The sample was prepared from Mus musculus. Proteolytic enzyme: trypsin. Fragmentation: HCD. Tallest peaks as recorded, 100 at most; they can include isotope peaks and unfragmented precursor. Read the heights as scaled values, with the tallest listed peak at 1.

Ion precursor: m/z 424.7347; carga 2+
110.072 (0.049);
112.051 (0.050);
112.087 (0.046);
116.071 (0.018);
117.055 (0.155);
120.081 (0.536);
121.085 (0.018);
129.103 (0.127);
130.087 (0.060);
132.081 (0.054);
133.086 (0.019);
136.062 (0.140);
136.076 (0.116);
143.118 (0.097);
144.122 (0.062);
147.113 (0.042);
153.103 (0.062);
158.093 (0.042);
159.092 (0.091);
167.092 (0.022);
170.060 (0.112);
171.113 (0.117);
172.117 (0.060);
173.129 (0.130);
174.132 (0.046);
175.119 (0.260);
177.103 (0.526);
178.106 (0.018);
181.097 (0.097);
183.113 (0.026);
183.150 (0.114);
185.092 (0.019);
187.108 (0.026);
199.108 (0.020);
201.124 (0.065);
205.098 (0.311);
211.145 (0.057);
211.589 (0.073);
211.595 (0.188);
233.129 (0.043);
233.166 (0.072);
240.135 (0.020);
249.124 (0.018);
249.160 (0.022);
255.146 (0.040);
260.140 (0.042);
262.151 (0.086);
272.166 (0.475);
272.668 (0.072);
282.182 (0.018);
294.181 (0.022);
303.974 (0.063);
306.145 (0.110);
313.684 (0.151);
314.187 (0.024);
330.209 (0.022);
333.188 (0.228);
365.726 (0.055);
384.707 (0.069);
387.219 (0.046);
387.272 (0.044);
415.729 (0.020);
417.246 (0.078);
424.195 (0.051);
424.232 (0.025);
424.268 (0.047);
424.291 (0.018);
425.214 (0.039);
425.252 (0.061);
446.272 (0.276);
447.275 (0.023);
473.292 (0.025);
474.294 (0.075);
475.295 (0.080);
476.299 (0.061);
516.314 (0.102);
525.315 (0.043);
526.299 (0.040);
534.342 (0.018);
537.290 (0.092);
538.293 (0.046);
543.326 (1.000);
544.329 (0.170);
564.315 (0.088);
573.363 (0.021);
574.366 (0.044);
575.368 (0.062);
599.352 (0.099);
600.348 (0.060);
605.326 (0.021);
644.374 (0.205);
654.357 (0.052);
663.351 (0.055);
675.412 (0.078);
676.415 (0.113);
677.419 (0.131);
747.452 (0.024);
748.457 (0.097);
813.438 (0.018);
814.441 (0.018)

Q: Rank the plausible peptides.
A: GFTPLASR (0.99)

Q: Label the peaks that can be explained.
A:
543.326  y5
120.081  F immonium
177.103  a2
272.166  y5++
205.098  b2
446.272  y4
175.119  y1
333.188  y3
644.374  y6
544.329  y5 iso1
313.684  y6-H2O++
171.113  internal TP-CO
183.150  internal PL-CO
306.145  b3
181.097  internal TP-H2O
262.151  y2
272.668  y5++ iso1
211.145  internal PL
112.087  R-NH3 immonium
387.219  y7-H2O++
525.315  y5-H2O
158.093  y1-NH3
526.299  y5-NH3
314.187  y6-H2O++ iso1
447.275  y4 iso1
415.729  p-H2O++
199.108  internal TP
178.106  a2 iso1
282.182  internal PLA
121.085  F immonium iso1
249.124  internal FT

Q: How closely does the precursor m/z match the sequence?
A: The error is -0.4 ppm relative to the theoretical m/z of 424.7349.